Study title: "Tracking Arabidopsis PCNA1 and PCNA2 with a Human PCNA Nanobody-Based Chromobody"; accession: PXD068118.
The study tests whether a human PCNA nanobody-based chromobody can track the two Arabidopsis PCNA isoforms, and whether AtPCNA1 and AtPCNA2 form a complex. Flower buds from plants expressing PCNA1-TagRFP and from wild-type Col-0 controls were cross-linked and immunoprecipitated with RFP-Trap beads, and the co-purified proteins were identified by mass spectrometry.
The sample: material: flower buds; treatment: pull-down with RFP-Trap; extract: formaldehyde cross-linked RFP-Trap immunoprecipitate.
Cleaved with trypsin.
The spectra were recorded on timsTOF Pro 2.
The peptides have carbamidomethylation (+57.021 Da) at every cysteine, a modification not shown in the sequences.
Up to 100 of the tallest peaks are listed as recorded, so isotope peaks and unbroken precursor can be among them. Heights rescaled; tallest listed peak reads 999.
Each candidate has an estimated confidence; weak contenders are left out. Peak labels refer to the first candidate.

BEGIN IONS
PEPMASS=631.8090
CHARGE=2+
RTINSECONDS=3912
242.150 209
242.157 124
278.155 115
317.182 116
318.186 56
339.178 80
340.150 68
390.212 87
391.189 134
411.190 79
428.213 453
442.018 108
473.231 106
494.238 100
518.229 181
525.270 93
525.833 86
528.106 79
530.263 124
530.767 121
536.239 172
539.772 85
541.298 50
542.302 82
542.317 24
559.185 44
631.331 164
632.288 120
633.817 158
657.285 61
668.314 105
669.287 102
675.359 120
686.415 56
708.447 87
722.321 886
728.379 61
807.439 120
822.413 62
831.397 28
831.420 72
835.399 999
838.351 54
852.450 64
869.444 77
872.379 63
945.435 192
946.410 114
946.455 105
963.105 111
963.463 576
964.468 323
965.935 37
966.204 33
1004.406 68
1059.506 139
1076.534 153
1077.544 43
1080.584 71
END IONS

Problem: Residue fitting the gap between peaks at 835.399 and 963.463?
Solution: The gap comes to 128.064. The residue that fits is glutamine (Q), residue mass 128.059.

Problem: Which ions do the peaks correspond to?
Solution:
278.16 → y2 +MK
536.24 → y4 +EE
722.32 → y5 +W
835.40 → y6 +L
963.46 → y7 +Q
1076.53 → y8 +L
428.21 → b4
541.30 → b5 +L
518.23 → y4-18
945.44 → y7-18
473.23 → y7-18^2
1059.51 → y8-17
530.26 → y8-17^2
411.19 → b4-17
242.15 → internal-LQ
530.77 → y8-17^2 M+1
964.47 → y7 M+1
1077.54 → y8 M+1

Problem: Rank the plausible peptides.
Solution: DALQLWEEMK [secure]

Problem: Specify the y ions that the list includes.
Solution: y2, y4, y5, y6, y7 and y8.

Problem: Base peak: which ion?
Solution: The ion y6 accounts for m/z 835.399: the last 6 residues (LWEEMK), charge 1+.